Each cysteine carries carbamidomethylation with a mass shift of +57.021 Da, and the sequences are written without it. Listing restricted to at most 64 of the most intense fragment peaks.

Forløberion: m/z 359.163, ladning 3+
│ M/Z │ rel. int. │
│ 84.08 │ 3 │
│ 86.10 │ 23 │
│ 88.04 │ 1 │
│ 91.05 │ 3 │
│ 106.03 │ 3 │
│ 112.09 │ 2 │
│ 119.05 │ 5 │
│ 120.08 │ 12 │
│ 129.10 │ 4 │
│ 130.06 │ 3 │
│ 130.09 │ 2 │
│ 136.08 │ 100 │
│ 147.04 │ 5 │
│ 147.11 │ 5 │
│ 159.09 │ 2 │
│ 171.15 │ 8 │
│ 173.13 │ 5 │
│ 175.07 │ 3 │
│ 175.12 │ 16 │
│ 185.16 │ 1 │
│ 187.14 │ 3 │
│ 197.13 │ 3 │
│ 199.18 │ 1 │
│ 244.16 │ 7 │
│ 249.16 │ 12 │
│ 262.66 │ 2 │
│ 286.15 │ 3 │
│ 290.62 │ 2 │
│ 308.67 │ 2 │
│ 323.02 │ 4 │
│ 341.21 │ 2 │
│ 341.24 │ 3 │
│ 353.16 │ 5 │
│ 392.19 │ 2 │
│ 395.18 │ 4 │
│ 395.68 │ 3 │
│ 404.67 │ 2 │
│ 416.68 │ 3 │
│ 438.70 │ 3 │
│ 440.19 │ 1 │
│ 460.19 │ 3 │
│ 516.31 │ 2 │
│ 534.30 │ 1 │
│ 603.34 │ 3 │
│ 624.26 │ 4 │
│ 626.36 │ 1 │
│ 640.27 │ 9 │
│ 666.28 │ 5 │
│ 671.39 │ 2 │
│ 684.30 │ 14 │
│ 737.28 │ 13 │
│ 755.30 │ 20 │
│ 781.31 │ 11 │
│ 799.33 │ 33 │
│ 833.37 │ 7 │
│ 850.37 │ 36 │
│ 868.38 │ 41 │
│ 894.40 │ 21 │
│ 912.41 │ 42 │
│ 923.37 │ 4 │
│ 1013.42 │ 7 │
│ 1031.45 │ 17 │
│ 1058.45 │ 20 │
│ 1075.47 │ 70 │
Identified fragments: 175.12 -> y1, 684.30 -> y6, 799.33 -> y7, 912.41 -> y8, 392.19 -> b3, 666.28 -> y6-18, 781.31 -> y7-18, 894.40 -> y8-18, 249.16 -> a2, 353.16 -> parent-18^3+, 1075.47 -> parent, 86.10 -> immonium L/I, 88.04 -> immonium D, 112.09 -> immonium R-17, 136.08 -> immonium Y
Proposed peptide: YLDGLTAER plus a calcium ion in place of two protons (+37.947 Da), site not determined (confidence 85%)
From protein: Keratin, type II cytoskeletal 2 epidermal (KRT2, P35908)
Protein positions: 239-247

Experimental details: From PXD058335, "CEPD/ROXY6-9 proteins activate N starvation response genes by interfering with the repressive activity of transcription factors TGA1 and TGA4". The sample derives from Arabidopsis thaliana. Conditions of this sample: strain: Col-0; material: root; treatment: biotin 150 µM, 1 h; extract: streptavidin pull-down of biotinylated proteins. The digesting enzyme was trypsin. Instrument = Q Exactive HF. Fragment m/z values are singly charged equivalents where a charge could be assigned, and as recorded otherwise.